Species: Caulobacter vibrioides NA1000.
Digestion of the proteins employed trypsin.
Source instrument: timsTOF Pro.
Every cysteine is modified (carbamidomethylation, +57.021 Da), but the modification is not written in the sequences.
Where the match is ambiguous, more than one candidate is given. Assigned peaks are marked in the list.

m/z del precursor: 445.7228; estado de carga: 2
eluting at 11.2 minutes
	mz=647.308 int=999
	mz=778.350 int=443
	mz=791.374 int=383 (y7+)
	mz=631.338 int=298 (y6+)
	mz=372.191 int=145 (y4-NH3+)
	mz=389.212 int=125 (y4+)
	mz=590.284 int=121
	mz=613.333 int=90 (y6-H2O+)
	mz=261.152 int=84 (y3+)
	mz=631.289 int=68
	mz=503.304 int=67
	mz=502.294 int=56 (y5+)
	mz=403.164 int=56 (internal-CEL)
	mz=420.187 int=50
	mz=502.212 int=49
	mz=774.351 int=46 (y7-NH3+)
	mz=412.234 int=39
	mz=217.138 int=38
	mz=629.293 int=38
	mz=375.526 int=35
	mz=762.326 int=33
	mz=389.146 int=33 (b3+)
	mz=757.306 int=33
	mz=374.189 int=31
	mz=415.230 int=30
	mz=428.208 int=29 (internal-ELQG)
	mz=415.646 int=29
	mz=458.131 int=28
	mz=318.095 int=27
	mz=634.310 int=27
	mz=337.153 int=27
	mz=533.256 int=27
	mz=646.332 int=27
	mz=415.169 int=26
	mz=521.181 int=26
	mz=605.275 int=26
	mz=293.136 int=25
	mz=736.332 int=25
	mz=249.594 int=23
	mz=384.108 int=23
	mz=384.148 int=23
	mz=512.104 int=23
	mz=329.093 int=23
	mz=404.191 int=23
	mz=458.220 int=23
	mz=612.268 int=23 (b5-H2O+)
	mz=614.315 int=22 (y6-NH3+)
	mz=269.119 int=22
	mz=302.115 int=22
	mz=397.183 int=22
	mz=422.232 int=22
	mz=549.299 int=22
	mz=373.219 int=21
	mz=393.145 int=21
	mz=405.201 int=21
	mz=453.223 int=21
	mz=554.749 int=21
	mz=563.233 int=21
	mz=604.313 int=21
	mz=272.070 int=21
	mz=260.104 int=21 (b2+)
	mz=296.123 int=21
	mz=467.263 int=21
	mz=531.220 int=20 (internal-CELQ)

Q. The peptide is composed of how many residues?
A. It contains 8 residues.

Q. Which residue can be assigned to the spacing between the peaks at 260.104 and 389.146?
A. Gap: 129.042 | Match: glutamate (E) | Residue mass: 129.043

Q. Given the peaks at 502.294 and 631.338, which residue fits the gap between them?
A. The residue mass of glutamate (E) is 129.043, which matches the gap of 129.044.

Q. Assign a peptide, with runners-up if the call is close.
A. VCELQGGK
Match confidence: near certain

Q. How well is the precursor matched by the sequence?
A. We calculate m/z 445.7237, so the error is -1.9 ppm.

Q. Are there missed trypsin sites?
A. It has none.

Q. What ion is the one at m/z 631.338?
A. It is y6+ at m/z 631.338: the last 6 residues (ELQGGK), charge 1+.

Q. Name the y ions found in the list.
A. y3, y4, y5, y6 and y7.